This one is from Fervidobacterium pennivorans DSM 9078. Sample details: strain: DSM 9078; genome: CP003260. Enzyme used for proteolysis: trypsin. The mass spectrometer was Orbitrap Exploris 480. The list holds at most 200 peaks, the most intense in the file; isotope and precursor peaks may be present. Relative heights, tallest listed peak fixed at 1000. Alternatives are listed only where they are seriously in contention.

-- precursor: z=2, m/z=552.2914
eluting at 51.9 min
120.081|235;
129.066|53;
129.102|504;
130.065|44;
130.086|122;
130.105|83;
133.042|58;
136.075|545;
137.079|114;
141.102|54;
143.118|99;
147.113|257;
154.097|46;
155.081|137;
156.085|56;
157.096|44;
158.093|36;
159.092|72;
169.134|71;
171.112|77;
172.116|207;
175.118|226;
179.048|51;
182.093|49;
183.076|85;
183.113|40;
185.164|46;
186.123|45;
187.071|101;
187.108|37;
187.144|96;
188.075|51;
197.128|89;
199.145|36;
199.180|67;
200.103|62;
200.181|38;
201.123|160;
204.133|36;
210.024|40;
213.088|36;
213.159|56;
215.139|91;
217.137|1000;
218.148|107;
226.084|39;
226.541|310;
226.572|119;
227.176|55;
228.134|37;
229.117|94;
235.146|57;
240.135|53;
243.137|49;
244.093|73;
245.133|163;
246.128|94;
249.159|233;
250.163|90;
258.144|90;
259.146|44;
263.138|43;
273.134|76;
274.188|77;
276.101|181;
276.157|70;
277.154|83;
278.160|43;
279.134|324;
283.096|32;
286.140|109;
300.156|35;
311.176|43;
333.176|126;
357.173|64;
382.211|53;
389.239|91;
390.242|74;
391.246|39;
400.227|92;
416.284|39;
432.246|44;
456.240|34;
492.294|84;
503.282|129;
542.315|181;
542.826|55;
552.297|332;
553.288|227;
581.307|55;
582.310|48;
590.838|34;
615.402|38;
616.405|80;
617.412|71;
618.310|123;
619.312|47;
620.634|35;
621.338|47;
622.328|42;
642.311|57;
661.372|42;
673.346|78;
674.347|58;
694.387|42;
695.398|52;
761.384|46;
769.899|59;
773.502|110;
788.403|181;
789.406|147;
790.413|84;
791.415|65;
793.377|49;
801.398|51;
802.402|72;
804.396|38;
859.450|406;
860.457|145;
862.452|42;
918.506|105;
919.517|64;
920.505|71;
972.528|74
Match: MIAGIDAVDAK - 99%
Modifications: none
Intensity explained: 33%
Bonds covered: 9 of 10
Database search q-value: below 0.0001
From protein: Flagellin (Ferpe_1852, H9UEF9)
Position in protein: 272-282
Precursor neutral mass: 1102.568 Da
Specificity: one end was not made by the enzyme
Order not fixed by the main ion series: G4-I5
Peak identities: 217.137 a2 | 129.102 y1-H2O | 859.450 y9 | 147.113 y1 | 788.403 y8 | 245.133 b2 | 201.123 y2-NH3 | 789.406 y8 isotope | 860.457 y9 isotope | 503.282 y5 | 333.176 y3 | 618.310 y6 | 130.086 y1-NH3 | 286.140 int(GID) | 218.148 y2 | 790.413 y8 2nd isotope | 130.105 y1-H2O isotope | 972.528 y10 | 791.415 y8 3rd isotope | 357.173 int(AGID) | 243.137 y5-H2O++ | 619.312 y6 isotope | 432.246 y4 | 300.156 int(IDA)